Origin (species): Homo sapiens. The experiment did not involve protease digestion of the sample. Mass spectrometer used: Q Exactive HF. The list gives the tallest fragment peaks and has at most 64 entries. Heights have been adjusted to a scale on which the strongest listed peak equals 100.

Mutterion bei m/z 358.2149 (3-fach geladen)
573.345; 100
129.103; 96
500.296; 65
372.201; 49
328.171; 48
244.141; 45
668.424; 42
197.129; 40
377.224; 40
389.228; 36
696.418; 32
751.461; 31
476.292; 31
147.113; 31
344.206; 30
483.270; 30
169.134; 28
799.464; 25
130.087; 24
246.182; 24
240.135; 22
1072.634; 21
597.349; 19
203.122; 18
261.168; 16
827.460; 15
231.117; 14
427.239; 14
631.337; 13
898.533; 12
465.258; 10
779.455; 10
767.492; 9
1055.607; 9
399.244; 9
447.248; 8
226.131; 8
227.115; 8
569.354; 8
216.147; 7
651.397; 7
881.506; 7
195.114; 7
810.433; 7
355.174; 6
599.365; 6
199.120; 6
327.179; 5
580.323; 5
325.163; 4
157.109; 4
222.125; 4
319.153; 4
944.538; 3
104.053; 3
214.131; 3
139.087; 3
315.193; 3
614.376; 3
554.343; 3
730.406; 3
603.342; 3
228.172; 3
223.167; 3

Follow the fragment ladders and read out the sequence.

Precursor record: m/z 358.2149 | charge 3+ | neutral mass 1071.623 Da.

In the y series, reading runs from the C-terminus and begins at water plus a proton (19.018):
y1 147.113: +128.095 = K
y2 246.182: +99.069 = V
y3 377.224: +131.042 = M
y4 476.292: +99.068 = V
y5 573.345: +97.053 = P
Final y -> MH+: 499.29 = a gap of unknown composition

Take a proton (1.007) as the start and read the b series from the N-terminus:
b2 244.141: +243.134 = a gap that may be D + K, or R + S (this step gives no order)
b3 372.201: +128.060 = Q
b4 500.296: +128.095 = K
b5 597.349: +97.053 = P
b6 696.418: +99.069 = V
b7 827.460: +131.042 = M
How far from the last b ion to MH+ minus water? 227.16 = a gap that may be K + V (this step gives no order)

Result: [243.134 Da]QKPVMVK, incomplete where a mass is shown.

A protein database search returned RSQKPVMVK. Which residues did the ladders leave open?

- RS: calculated 243.133, observed 243.134
Its calculated mass is 1071.622 Da, and the precursor gives 1071.623.

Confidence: 99%
Peaks accounted for:
147.11	y1
246.18	y2
377.22	y3
476.29	y4
573.35	y5
244.14	b2
372.20	b3
500.30	b4
597.35	b5
696.42	b6
827.46	b7
129.10	y1-H2O
130.09	y1-NH3
228.17	y2-H2O
226.13	b2-H2O
227.12	b2-NH3
355.17	b3-NH3
483.27	b4-NH3
580.32	b5-NH3
810.43	b7-NH3
216.15	a2
344.21	a3
569.35	a5
668.42	a6
799.46	a7
1072.63	p
169.13	internal PV-CO
197.13	internal PV
203.12	internal VM-CO
231.12	internal VM
328.17	internal PVM
427.24	internal PVMV
104.05	immonium M